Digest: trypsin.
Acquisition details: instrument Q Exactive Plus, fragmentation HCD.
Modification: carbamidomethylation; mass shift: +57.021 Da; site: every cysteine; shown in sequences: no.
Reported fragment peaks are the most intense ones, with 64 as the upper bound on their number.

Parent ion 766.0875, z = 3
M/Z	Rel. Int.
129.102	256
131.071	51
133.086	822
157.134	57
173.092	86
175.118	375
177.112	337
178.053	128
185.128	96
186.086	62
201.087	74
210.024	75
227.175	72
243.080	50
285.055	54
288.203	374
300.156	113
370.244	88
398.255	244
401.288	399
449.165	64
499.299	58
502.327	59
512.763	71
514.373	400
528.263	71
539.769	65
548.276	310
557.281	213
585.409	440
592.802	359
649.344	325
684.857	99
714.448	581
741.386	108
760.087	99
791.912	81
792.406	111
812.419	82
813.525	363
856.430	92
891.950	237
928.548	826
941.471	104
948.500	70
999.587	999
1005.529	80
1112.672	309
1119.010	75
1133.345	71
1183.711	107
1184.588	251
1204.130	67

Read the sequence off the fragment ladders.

The precursor ion (m/z 766.0875, charge 3+) has a neutral mass of 2295.241 Da.

y ladder from the C-terminus, baseline water + proton = 19.018:
y1 175.118: +156.100 = R
y2 288.203: +113.085 = L/I
y3 401.288: +113.085 = L/I
y4 514.373: +113.085 = L/I
y5 585.409: +71.036 = A
y6 714.448: +129.039 = E
y7 813.525: +99.077 = V
y8 928.548: +115.023 = D
y9 999.587: +71.039 = A
y10 1112.672: +113.085 = L/I
y11 1183.711: +71.039 = A
Gap between the last y ion and the whole peptide (MH+): 1112.54 = an unresolved gap

The b series goes from the N-terminus, and its starting value is a proton (1.007):
b? 370.244: +369.237 = an unresolved gap
b? 741.386: +371.142 = an unresolved gap
b? 812.419: +71.033 = A
b? 941.471: +129.052 = E
b? 1184.588: +243.117 = possibly D + K, or G + W, or R + S

Across the two ladders, b 941.471 to the complement of y 1183.711: 172.07 = possibly A + T

Together the steps give (369.237 Da)(371.142 Da)AE(172.07 Da)ALADVEALLLR, with each open stretch written as its mass. Any L could be I.

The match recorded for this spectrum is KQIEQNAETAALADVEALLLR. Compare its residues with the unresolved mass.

KQI accounts for the 369.237 gap (calc. 369.238).
EQN accounts for the 371.142 gap (calc. 371.144).
TA accounts for the 172.07 gap (calc. 172.085).
The whole peptide comes to 2295.243 Da, against 2295.241 measured.

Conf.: near certain, 99%
What each peak is: int. AL-CO 157.134, int. TA 173.092, y1 175.118, b3-NH3^2 177.112, int. AL 185.128, int. NA 186.086, int. AE 201.087, int. LL 227.175, y2 288.203, int. LAD 300.156, b3 370.244, y7-H2O^2 398.255, y3 401.288, b9-H2O^2 512.763, y4 514.373, b10-H2O^2 548.276, b10^2 557.281, y5 585.409, b11^2 592.802, b12^2 649.344, b13^2 684.857, y6 714.448, b6 741.386, precursor-H2O^3 760.087, b15^2 791.912, b7 812.419, y7 813.525, b16^2 856.430, b17^2 891.950, y8 928.548, b8 941.471, b18^2 948.500, y9 999.587, y10 1112.672, y11 1183.711, b11 1184.588